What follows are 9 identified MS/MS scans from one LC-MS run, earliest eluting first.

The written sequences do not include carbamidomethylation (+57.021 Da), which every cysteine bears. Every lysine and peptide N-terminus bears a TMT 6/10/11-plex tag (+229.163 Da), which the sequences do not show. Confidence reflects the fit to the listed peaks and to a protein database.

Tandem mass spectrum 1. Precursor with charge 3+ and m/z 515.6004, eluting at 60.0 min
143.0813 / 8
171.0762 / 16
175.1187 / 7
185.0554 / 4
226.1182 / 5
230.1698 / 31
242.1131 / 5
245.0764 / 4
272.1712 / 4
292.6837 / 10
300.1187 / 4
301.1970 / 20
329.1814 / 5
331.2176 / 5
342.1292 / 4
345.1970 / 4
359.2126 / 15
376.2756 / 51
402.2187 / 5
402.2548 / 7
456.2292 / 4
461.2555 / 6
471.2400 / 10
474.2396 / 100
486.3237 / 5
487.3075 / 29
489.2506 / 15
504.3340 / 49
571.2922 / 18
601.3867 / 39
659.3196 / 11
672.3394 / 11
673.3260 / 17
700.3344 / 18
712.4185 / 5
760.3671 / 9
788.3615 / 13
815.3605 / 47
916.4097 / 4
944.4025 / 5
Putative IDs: {"EDPEDEPQK": "99%"}
Elemental formula: C60[13C]8H107N13[15N]2O25 | Theoretical neutral mass: 1543.7772 Da | Intensity explained: 76% | Observed mass: 1543.779 Da
Ion assignments: 226.1182 PQ internal, 230.1698 cleaved tag, 245.0764 ED internal, 292.6837 y3-NH3²⁺, 301.1970 y3²⁺, 331.2176 a1, 342.1292 DPE internal, 359.2126 b1, 376.2756 y1, 456.2292 b2-H2O, 474.2396 b2, 486.3237 y2-H2O, 487.3075 y2-NH3, 504.3340 y2, 571.2922 b3, 601.3867 y3, 672.3394 a4, 700.3344 b4, 712.4185 y4-H2O, 815.3605 b5, 916.4097 a6, 944.4025 b6

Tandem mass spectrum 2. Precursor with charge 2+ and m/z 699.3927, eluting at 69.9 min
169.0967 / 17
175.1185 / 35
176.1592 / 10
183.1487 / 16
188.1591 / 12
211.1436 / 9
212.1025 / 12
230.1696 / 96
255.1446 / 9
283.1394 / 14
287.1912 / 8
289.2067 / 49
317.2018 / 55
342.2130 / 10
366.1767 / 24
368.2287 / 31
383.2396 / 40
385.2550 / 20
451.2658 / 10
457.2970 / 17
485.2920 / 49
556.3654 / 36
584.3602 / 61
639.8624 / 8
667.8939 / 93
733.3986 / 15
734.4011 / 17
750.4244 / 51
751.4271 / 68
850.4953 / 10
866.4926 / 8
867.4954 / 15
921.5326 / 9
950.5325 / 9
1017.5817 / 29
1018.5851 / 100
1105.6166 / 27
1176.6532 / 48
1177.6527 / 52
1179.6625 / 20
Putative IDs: {"SPAVPGGAM[Oxidation]PIR": "99%"}
Elemental formula: C58[13C]4H105N16[15N]O17S | Theoretical neutral mass: 1396.7700 Da | Intensity explained: 46% | Observed mass: 1396.771 Da
Ion assignments: 175.1185 y1, 212.1025 PGG internal, 230.1696 cleaved tag, 283.1394 PGGA internal, 289.2067 a1, 317.2018 b1, 368.2287 y3-NH3, 385.2550 y3, 457.2970 a3, 485.2920 b3, 556.3654 a4, 584.3602 b4, 750.4244 y8-CH4SO, 866.4926 b8, 1017.5817 y11-CH4SO

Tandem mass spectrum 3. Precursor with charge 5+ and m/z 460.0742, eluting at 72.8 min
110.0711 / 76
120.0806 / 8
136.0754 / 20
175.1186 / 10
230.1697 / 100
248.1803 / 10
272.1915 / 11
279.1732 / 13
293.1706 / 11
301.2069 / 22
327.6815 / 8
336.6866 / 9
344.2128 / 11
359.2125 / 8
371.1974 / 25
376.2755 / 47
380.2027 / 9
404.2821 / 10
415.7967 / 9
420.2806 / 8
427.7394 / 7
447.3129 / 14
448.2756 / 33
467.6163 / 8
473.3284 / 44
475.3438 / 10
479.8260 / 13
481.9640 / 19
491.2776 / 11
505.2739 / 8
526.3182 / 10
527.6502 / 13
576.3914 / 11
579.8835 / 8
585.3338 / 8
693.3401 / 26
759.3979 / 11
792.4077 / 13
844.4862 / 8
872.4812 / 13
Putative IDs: {"AFHSSLHESIQKPK": "99%"}
Elemental formula: C96[13C]12H173N24[15N]3O27 | Theoretical neutral mass: 2295.3308 Da | Intensity explained: 68% | Observed mass: 2295.335 Da
Ion assignments: 110.0711 immonium H, 120.0806 immonium F, 230.1697 cleaved tag, 293.1706 b3²⁺, 301.2069 b1, 327.6815 b4-H2O²⁺, 336.6866 b4²⁺, 371.1974 b5-H2O²⁺, 376.2755 y1, 380.2027 b5²⁺, 415.7967 y3²⁺, 420.2806 a2, 427.7394 b6-H2O²⁺, 448.2756 b2, 473.3284 y2, 479.8260 y4²⁺, 505.2739 b7²⁺, 579.8835 y6²⁺, 585.3338 b3, 759.3979 b5, 844.4862 a6, 872.4812 b6

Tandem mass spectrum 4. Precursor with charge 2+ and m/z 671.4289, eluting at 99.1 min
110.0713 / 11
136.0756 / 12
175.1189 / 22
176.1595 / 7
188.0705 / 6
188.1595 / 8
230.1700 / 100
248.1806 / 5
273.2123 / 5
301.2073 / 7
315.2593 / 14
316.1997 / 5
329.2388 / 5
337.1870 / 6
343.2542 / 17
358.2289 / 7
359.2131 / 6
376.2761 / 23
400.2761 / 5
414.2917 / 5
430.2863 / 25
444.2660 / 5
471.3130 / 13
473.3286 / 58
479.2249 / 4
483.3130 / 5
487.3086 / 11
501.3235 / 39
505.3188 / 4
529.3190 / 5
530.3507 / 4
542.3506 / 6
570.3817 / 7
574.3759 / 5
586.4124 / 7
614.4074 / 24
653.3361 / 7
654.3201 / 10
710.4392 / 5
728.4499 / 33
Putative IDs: {"ISALPGTPK": "99%"}
Elemental formula: C56[13C]8H110N12[15N]2O16 | Theoretical neutral mass: 1340.8433 Da | Intensity explained: 65% | Observed mass: 1340.843 Da
Ion assignments: 230.1700 cleaved tag, 315.2593 a1, 316.1997 y4²⁺, 343.2542 b1, 376.2761 y1, 430.2863 b2, 473.3286 y2, 483.3130 b3-H2O, 501.3235 b3, 574.3759 y3, 586.4124 a4, 614.4074 b4, 710.4392 y5-H2O, 728.4499 y5

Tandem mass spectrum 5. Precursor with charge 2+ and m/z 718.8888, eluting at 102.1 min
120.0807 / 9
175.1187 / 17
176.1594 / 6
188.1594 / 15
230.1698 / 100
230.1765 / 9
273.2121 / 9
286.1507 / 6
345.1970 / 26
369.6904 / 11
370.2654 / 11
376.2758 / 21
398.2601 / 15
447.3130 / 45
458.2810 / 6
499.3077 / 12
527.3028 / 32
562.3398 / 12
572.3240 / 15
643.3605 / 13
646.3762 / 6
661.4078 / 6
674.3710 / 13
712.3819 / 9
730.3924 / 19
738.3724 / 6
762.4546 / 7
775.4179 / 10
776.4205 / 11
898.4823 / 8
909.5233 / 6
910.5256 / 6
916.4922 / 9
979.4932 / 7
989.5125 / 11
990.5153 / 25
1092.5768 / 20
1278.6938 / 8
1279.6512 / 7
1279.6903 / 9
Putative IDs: {"DLNASVSAFQR": "99%"}
Elemental formula: C59[13C]4H102N17[15N]O20 | Theoretical neutral mass: 1435.7622 Da | Intensity explained: 45% | Observed mass: 1435.763 Da
Ion assignments: 120.0807 immonium F, 175.1187 y1, 230.1698 cleaved tag, 286.1507 y2-NH3, 345.1970 b1, 458.2810 b2, 572.3240 b3, 643.3605 b4, 712.3819 b5-H2O, 730.3924 b5, 898.4823 b7-H2O, 916.4922 b7, 979.4932 y9, 1092.5768 y10

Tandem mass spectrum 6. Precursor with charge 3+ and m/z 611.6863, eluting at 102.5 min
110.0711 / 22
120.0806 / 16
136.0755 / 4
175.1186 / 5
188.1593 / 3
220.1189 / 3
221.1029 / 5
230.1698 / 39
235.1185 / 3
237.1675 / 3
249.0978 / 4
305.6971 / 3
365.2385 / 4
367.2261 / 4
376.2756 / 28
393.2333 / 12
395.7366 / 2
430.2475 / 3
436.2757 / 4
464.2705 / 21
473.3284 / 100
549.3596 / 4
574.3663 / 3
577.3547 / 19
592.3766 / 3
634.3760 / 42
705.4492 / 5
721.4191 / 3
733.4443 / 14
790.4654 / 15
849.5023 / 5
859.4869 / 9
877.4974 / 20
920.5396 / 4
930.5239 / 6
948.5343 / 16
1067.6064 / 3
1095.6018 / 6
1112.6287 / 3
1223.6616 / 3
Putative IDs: {"YAIGVGSAFQHPK": "99%"}
Elemental formula: C80[13C]8H135N19[15N]2O21 | Theoretical neutral mass: 1832.0350 Da | Intensity explained: 93% | Observed mass: 1832.037 Da
Ion assignments: 110.0711 immonium H, 120.0806 immonium F, 136.0755 immonium Y, 230.1698 cleaved tag, 235.1185 HP internal, 237.1675 y2²⁺, 305.6971 y3²⁺, 365.2385 a1, 376.2756 y1, 393.2333 b1, 436.2757 a2, 464.2705 b2, 473.3284 y2, 549.3596 a3, 577.3547 b3, 592.3766 y3-H2O, 634.3760 b4, 705.4492 a5, 721.4191 y4-NH3, 733.4443 b5, 790.4654 b6, 849.5023 a7, 859.4869 b7-H2O, 877.4974 b7, 920.5396 a8, 930.5239 b8-H2O, 948.5343 b8, 1067.6064 a9, 1095.6018 b9, 1223.6616 b10

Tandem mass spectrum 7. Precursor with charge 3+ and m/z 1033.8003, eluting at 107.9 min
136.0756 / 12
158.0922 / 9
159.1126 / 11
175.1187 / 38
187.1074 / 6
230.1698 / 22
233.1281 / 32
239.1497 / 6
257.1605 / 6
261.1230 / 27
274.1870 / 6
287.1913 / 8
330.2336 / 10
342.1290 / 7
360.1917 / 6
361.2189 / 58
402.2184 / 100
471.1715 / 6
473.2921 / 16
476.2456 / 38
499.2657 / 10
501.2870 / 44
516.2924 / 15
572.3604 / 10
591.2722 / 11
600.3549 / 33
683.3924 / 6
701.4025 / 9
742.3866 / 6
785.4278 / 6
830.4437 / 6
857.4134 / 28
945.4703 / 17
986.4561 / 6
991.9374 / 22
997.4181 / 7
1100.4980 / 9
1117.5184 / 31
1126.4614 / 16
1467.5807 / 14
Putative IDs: {"GDVVTEDGDPYVRPEDENYEDDSVR": "99%"}
Elemental formula: C127[13C]4H196N33[15N]O53 | Theoretical neutral mass: 3098.3792 Da | Intensity explained: 91% | Source protein: Dystrobrevin alpha (DTNA, A0A8D0QKB7) | Observed mass: 3098.379 Da
Ion assignments: 136.0756 immonium Y, 158.0922 y1-NH3, 159.1126 SV-CO internal, 175.1187 y1, 187.1074 SV internal, 230.1698 cleaved tag, 233.1281 PY-CO internal, 257.1605 y2-NH3, 261.1230 PY internal, 274.1870 y2, 287.1913 b1, 342.1290 PED internal, 360.1917 PYV internal, 361.2189 y3, 402.2184 b2, 471.1715 PEDE internal, 473.2921 a3, 476.2456 y4, 501.2870 b3, 516.2924 PYVR internal, 572.3604 a4, 591.2722 y5, 600.3549 b4, 683.3924 b5-H2O, 701.4025 b5, 742.3866 PYVRPE internal, 830.4437 b6, 945.4703 b7, 991.9374 y16²⁺, 997.4181 y8, 1100.4980 b18-NH3²⁺, 1117.5184 b9, 1126.4614 y9, 1467.5807 y12

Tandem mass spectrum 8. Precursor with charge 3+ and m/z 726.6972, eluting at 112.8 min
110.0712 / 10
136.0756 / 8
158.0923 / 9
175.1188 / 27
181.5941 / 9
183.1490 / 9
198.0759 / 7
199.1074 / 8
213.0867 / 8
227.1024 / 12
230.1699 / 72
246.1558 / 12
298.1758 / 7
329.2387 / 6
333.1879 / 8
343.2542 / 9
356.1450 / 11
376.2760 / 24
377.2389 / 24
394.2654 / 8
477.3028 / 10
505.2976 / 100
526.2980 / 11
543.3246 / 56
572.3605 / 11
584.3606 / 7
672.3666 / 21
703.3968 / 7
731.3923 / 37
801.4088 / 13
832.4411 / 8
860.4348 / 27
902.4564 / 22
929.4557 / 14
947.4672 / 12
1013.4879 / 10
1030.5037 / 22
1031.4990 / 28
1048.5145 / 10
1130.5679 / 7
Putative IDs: {"FQPEESTVETEEPLSAR": "99%"}
Elemental formula: C91[13C]4H149N22[15N]O35 | Theoretical neutral mass: 2177.0691 Da | Intensity explained: 84% | Source protein: GRAM domain containing 4 (GRAMD4, A0A8D1DDX6) | Observed mass: 2177.070 Da
Ion assignments: 158.0923 y1-NH3, 175.1188 y1, 199.1074 PE-CO internal, 227.1024 PE internal, 230.1699 cleaved tag, 246.1558 y2, 298.1758 PLS internal, 333.1879 y3, 356.1450 PEE internal, 377.2389 b1, 477.3028 a2, 505.2976 b2, 526.2980 y5-NH3, 543.3246 y5, 672.3666 y6, 703.3968 a4, 731.3923 b4, 801.4088 y7, 832.4411 a5, 860.4348 b5, 902.4564 y8, 929.4557 b6-H2O, 947.4672 b6, 1013.4879 y9-H2O, 1030.5037 b7-H2O, 1031.4990 y9, 1048.5145 b7, 1130.5679 y10

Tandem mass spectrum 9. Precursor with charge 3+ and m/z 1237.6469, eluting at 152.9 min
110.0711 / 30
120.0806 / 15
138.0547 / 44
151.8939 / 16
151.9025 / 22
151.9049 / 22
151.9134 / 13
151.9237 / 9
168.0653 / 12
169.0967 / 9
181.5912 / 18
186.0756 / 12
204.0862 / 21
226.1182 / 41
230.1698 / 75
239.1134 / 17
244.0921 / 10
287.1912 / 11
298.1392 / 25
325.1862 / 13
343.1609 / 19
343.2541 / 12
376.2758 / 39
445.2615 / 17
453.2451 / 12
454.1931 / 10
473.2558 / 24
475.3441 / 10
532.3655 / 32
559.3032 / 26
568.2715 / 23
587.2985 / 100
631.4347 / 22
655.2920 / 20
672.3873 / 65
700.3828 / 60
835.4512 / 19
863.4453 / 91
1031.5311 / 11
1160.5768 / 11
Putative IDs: {"GGENIYPAELEDFFHTHPQVQDVQVVGVK": "90%"}
Elemental formula: C163[13C]8H258N40[15N]2O50 | Theoretical neutral mass: 3709.9146 Da | Intensity explained: 80% | Observed mass: 3709.919 Da
Ion assignments: 110.0711 immonium H, 120.0806 immonium F, 169.0967 PA internal, 226.1182 PQ internal, 230.1698 cleaved tag, 239.1134 HT internal, 244.0921 EN internal, 287.1912 b1, 298.1392 PAE internal, 325.1862 PQV internal, 343.1609 VQD internal, 376.2758 y1, 445.2615 a3, 453.2451 PQVQ internal, 473.2558 b3, 475.3441 y2, 532.3655 y3, 559.3032 a4, 568.2715 PQVQD internal, 587.2985 b4, 631.4347 y4, 655.2920 PAELED internal, 672.3873 a5, 700.3828 b5, 835.4512 a6, 863.4453 b6, 1031.5311 b8, 1160.5768 b9

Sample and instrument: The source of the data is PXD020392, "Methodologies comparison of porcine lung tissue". Source species: Sus scrofa domesticus. Recorded for this sample: material: lung tissue; tmt mix: control and hydrogen sulfide inhalation lung samples; fraction: fraction 4. Digestion of the proteins employed trypsin. Tandem mass spectra were obtained on Orbitrap Fusion Lumos by means of HCD fragmentation.